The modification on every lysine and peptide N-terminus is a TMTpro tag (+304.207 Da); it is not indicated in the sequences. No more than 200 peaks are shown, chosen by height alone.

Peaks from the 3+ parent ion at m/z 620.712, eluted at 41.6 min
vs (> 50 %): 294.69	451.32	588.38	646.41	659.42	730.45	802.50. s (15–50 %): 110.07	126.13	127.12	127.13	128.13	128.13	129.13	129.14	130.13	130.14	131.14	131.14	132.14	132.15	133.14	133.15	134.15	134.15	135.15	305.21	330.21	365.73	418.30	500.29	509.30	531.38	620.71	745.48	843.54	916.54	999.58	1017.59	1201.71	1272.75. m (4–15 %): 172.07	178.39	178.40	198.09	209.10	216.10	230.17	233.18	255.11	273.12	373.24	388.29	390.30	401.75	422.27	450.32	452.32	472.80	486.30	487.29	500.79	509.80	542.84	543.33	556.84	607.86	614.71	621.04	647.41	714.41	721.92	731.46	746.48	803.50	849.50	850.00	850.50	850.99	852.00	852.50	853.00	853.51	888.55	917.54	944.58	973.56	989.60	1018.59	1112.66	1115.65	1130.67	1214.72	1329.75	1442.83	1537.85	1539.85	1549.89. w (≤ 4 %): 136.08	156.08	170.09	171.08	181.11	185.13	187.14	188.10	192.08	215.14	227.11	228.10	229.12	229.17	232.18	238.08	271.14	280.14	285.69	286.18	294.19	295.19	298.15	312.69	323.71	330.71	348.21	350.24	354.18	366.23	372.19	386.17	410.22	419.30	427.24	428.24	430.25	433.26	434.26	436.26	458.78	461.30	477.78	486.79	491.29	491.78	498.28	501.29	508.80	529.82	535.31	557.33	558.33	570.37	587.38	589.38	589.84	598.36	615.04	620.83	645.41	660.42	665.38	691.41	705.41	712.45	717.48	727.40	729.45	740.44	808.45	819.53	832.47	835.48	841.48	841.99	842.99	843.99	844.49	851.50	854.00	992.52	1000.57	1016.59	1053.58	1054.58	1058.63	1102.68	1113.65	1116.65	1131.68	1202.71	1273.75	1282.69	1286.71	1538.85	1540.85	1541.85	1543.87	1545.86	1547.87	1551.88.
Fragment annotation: b3 646.41; y1 451.32; y2 588.38; y2^2 294.69; y4 730.45; b5 802.50; y3 659.42; b4 745.48; b6 916.54; b7 1017.59; b1 418.30; tag reporter 133.15; tag reporter 132.15; tag reporter 134.15; tag reporter 134.15; tag reporter 127.13; tag reporter 133.14; b7-H2O 999.58; parent^3 620.71; tag reporter 130.14; tag reporter 132.14; tag reporter 135.15; tag reporter 129.13; tag reporter 129.14; tag reporter 131.14; tag reporter 128.13; tag reporter 131.14; tag reporter 130.13; tag reporter 126.13; tag reporter 128.13; imm H 110.07; tag reporter 127.12; b9 1201.71; b2 531.38; intact tag 305.21; y3^2 330.21; y5 843.54; y4^2 365.73; b10 1272.75; b8 1130.67; y8 1115.65; int(GNT-H2O) 255.11; parent^3 13C 621.04; a1 390.30; int(AH) 209.10; y11^2 721.92; y5^2 422.27; b3 13C 647.41; b7 13C 1018.59; a7 989.60; y6 944.58; b6 13C 917.54; b5 13C 803.50; y9^2 607.86; int(NT) 216.10; int(GNT) 273.12; int(NT-H2O) 198.09; b8-H2O 1112.66; y10 1329.75; a6 888.55; parent-H2O^3 614.71; int(GN) 172.07; y1 13C 452.32; y11 1442.83; y6^2 472.80; y9 1214.72; y4 13C 731.46; b4 13C 746.48; a4 717.48; int(AH-CO) 181.11; y2 13C 589.38; int(VGN) 271.14; y2^2 13C 295.19; int(TL-CO) 187.14; int(TL) 215.14; int(LA) 185.13; y3 13C 660.42; b7-H2O 13C 1000.57; b9 13C 1202.71; y2-H2O 570.37; y10^2 665.38; int(AAH) 280.14; b10 13C 1273.75; y8 13C 1116.65; b11^2 705.41; y8^2 558.33; a8 1102.68; int(VGNT) 372.19; int(LD) 229.12; y7 1058.63; b8 13C 1131.68; y7^2 529.82; int(TLA) 286.18; y3^2 13C 330.71; y4^2 13C 366.23; int(NT-CO) 188.10; int(DVGN) 386.17; b8-NH3 1113.65; y4-H2O 712.45; b1 13C 419.30
ID: ILDVGNTLAAHK
Probability correct: 0.99
Calculated mass: 1859.1126 Da
Backbone bonds with an ion: 11 of 11
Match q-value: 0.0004
Protein's organism: Saccharomyces cerevisiae
Order not shown by the fragments: none

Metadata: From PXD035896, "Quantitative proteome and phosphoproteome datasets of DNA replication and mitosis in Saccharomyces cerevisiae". organism=Saccharomyces cerevisiae. Sample conditions: strain: W303; material: cells; genotype: wild type; medium: YEPD (yeast extract, peptone, glucose); method: TMT isobaric labelling. Cleavage enzyme: trypsin. The technique used to fragment the peptides was HCD.